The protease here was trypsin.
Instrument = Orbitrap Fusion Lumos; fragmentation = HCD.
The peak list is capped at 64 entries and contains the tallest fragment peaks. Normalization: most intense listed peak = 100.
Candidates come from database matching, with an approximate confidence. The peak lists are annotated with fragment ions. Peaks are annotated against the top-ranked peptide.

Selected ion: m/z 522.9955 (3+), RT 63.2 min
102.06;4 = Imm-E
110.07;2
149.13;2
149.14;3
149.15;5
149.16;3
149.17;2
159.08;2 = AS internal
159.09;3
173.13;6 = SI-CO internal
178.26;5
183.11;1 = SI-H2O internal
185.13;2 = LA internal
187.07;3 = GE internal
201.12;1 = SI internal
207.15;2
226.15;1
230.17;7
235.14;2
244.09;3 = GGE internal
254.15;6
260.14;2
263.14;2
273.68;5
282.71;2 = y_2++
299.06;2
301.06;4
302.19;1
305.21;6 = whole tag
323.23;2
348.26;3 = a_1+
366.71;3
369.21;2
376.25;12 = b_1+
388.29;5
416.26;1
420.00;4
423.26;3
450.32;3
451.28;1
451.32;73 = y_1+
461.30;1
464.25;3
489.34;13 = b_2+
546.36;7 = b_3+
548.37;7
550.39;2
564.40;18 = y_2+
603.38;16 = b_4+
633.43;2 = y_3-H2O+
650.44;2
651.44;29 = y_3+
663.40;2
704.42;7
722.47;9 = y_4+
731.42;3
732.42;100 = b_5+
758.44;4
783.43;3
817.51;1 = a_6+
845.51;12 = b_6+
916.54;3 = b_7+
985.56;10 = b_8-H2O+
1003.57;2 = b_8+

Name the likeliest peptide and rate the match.
* [TMTpro]-AIGGELASIK[TMTpro] - secure, 99%

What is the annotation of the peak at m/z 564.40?
m/z 564.40 is y_2+: the last 2 residues (IK), charge 1+.

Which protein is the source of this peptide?
Macrophage mannose receptor 1 (Mrc1, Q61830), residues 682 to 691.

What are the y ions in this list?
y1, y2, y3 and y4.

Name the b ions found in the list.
b1, b2, b3, b4, b5, b6, b7 and b8.